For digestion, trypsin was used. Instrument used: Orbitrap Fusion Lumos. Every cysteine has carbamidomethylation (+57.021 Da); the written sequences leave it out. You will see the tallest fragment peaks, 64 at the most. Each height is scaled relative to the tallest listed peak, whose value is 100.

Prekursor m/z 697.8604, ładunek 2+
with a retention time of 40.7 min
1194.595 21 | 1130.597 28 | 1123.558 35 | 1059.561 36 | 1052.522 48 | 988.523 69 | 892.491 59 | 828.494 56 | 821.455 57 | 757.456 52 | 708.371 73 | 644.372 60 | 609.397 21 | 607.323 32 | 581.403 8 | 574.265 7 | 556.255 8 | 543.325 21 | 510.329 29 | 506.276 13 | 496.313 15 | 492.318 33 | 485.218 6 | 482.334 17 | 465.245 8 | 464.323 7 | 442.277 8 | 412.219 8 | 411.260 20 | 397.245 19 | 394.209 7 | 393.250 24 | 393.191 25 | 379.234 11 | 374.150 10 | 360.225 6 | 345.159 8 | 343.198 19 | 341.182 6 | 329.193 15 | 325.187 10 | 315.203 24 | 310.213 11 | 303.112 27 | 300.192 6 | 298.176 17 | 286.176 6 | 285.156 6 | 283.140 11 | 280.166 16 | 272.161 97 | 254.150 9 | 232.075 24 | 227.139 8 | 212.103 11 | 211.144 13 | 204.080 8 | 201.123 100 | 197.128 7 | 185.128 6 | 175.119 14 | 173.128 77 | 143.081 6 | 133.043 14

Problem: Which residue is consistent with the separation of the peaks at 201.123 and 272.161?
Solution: Measured gap 71.038 versus residue mass 71.037: a match to alanine (A).

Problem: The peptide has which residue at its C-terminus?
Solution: Arginine, R.

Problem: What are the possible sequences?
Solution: SLAACALTTIAM[Oxidation]R - 99%

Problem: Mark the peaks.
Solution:
| m/z | ion |
|---|---|
| 175.12 | y1 |
| 393.19 | y3 |
| 506.28 | y4 |
| 607.32 | y5 |
| 708.37 | y6 |
| 821.46 | y7 |
| 892.49 | y8 |
| 1052.52 | y9 |
| 1123.56 | y10 |
| 1194.60 | y11 |
| 201.12 | b2 |
| 272.16 | b3 |
| 343.20 | b4 |
| 574.27 | b6 |
| 329.19 | y3-64 |
| 442.28 | y4-64 |
| 543.33 | y5-64 |
| 644.37 | y6-64 |
| 757.46 | y7-64 |
| 828.49 | y8-64 |
| 988.52 | y9-64 |
| 1059.56 | y10-64 |
| 1130.60 | y11-64 |
| 254.15 | b3-18 |
| 325.19 | b4-18 |
| 485.22 | b5-18 |
| 556.26 | b6-18 |
| 173.13 | a2 |
| 315.20 | a4 |
| 143.08 | internal AA |
| 185.13 | internal LA |
| 204.08 | internal AC-28 |
| 232.08 | internal AC |
| 286.18 | internal ALT |
| 303.11 | internal AAC |
| 345.16 | internal CAL |
| 374.15 | internal AACA |
| 133.04 | Imm-C(cam) |

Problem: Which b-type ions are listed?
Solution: b2, b3, b4 and b6.

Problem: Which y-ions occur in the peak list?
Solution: y1, y3, y4, y5, y6, y7, y8, y9, y10 and y11.